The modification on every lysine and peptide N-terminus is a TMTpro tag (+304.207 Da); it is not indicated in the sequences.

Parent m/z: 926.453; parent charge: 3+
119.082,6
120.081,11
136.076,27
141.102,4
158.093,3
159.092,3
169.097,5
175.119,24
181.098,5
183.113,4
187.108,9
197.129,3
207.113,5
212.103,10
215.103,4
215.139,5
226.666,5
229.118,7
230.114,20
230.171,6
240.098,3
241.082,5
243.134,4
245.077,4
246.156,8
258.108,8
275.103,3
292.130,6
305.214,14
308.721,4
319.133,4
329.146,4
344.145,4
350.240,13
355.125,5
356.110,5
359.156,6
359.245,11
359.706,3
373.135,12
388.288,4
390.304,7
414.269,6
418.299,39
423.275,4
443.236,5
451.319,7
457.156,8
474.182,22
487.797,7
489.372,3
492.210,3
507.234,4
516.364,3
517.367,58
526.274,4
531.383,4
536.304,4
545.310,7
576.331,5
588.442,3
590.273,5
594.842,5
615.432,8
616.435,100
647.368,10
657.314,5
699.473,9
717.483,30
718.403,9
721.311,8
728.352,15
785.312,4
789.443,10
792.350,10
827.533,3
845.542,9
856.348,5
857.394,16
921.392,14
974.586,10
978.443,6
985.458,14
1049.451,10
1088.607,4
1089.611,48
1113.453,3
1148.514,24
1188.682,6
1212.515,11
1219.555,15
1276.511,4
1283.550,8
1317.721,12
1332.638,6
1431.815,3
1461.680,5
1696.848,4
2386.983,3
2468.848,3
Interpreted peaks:
- 175.119: y1
- 246.156: y2
- 507.234: y4
- 785.312: y6
- 856.348: y7
- 1113.453: y9
- 1276.511: y10
- 721.311: y18^3
- 418.299: b1
- 517.367: b2
- 616.435: b3
- 717.483: b4
- 845.542: b5
- 974.586: b6
- 1089.611: b7
- 1188.682: b8
- 1317.721: b9
- 158.093: y1-17
- 443.236: y4-64
- 590.273: y5-64
- 792.350: y7-64
- 921.392: y8-64
- 1049.451: y9-64
- 1212.515: y10-64
- 1283.550: y11-64
- 699.473: b4-18
- 827.533: b5-18
- 390.304: a1
- 489.372: a2
- 588.442: a3
- 187.108: int. DV-28
- 212.103: int. TQ-18
- 215.103: int. DV
- 215.139: int. EL-28
- 229.118: int. VE
- 230.114: int. TQ
- 240.098: int. QE-18
- 243.134: int. EL
- 245.077: int. ED
- 258.108: int. QE
- 292.130: int. YQ
- 329.146: int. QEA
- 344.145: int. EDV
- 355.125: int. QED-18
- 359.156: int. TQE
- 373.135: int. QED
- 474.182: int. TQED
- 492.210: int. AYQE
- 136.076: imm(Y)
- 305.214: tag ion
Top hit: LVVTQEDVELAYQEAMM[Oxidation]NM[Oxidation]AR
Match confidence: tentative, 55%
Not ruled out: LVVTQEDVELAYQEAM[Oxidation]MNM[Oxidation]AR, tentative, 40%; LVVTQEDVELAYQEAM[Oxidation]M[Oxidation]NMAR, doubtful, 5%
The fragments leave the site open.
Protein: Selenide, water dikinase 1 (SEPHS1, P49903)
Residues: 226-246
Measured neutral mass: 2776.337 Da

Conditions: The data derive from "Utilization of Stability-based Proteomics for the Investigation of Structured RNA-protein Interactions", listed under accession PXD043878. Sampled organism(s): Homo sapiens. Conditions of this sample: strain: LNCaP; material: nuclear lysate. Proteins were cut into peptides with trypsin. Peptides were fragmented with HCD and the spectra were recorded on Orbitrap Exploris 480.